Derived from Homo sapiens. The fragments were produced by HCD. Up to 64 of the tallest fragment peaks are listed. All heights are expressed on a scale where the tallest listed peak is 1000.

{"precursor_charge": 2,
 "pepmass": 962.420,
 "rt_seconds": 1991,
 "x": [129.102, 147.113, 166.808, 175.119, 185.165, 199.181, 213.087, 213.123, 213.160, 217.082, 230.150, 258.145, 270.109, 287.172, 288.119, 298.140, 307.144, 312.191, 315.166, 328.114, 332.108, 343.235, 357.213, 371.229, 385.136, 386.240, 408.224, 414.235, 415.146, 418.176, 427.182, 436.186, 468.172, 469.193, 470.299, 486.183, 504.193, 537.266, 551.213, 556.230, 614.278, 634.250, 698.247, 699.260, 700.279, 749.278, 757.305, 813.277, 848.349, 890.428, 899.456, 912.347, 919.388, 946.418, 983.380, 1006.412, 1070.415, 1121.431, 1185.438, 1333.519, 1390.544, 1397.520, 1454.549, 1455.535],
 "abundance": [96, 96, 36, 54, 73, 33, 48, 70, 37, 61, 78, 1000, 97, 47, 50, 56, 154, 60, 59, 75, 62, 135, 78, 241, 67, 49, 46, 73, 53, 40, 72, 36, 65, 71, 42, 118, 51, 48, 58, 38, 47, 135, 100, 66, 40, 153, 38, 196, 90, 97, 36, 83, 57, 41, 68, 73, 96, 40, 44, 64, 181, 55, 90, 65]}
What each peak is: b3 (258.145), b4 (371.229), y6 (813.277), y13-CH4SO (1390.544), y2 (307.144), y6-CH4SO (749.278), y5-CH4SO (634.250), a4 (343.235), internal PDDSA (486.183), y5 (698.247), internal GPD (270.109), y1 (147.113), y1-H2O (129.102), y9 (1070.415), y13 (1454.549), y7-CH4SO (848.349), y7 (912.347), a3 (230.150), internal PDD (328.114), y9-CH4SO (1006.412), internal IV-CO (185.165), y8 (983.380), internal GPDD (385.136), y12 2+ (699.260), y12-CH4SO (1333.519), y4 (551.213), y8-CH4SO (919.388), y12 (1397.520), internal PDDS (415.146), internal PD (213.087), y10 (1185.438), b5 (470.299), y3-H2O (418.176), internal IV (213.160), y3 (436.186)
Sequences that fit: {"SGIIVGPDDSAVDM(ox)DEC(cam)K": "99%"}
Backbone bonds with an ion: 14 of 17
Source protein: Fibrillin-1 (FBN1, P35555)
Protein positions: 2115-2132
Taxon: Homo sapiens
Residues the ladder does not order: S1-I3, P7-D8